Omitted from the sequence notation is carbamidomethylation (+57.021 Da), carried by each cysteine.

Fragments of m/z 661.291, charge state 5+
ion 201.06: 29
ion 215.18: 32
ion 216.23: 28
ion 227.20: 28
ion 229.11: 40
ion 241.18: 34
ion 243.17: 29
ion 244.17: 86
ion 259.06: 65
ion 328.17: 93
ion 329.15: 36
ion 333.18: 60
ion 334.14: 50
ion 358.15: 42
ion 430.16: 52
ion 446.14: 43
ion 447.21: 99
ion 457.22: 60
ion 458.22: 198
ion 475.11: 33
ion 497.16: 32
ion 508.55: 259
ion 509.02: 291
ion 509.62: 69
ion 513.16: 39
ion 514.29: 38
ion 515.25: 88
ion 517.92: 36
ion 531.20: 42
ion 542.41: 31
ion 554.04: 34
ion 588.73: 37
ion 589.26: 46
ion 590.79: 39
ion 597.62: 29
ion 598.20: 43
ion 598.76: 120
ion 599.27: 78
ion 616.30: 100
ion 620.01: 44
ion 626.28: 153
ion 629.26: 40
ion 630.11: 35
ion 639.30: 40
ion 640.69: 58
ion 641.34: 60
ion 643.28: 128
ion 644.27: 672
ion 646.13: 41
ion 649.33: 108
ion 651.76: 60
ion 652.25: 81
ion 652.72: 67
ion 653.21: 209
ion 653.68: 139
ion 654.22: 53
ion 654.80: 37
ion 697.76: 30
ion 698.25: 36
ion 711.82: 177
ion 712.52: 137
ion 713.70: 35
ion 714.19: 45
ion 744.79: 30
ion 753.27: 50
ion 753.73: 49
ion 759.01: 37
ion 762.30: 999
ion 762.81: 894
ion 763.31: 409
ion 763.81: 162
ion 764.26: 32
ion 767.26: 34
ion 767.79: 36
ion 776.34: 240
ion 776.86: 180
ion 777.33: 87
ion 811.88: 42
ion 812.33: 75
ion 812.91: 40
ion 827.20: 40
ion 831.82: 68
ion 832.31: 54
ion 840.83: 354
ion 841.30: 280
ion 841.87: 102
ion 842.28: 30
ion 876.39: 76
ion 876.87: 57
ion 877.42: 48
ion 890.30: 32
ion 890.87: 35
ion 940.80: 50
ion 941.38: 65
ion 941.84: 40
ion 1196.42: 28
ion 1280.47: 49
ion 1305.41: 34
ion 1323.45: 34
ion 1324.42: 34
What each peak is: y2 +PK (244.17), y10 (1196.42), y10++ (598.76), y11++ +T (649.33), y13++ +PE (762.30), y14++ +V (811.88), b12 (1323.45), b13++ +V (711.82), b14++ +E (776.34), b15++ +E (840.83), b17+++ +VP (626.28), b12 13C (1324.42)
Possible identities:
* EHHPEEGFSGSEVEEVPETPCGSHREEPK - 0.90
PTMs: only the fixed ones | Molecular formula: C138H204N40O53S | Monoisotopic mass: 3301.4218 Da | Share of listed intensity explained: 24% | Backbone bonds with an ion: 9 of 28

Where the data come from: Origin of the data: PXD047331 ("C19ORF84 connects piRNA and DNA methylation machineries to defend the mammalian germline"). The sample was obtained from Mus musculus. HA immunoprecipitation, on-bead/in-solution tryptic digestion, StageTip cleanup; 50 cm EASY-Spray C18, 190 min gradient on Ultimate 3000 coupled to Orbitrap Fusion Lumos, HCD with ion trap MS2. Digest: trypsin. MS2 spectra: HCD, acquired on Orbitrap Fusion Lumos. Fragment masses are of low resolution, good to about 0.5 m/z.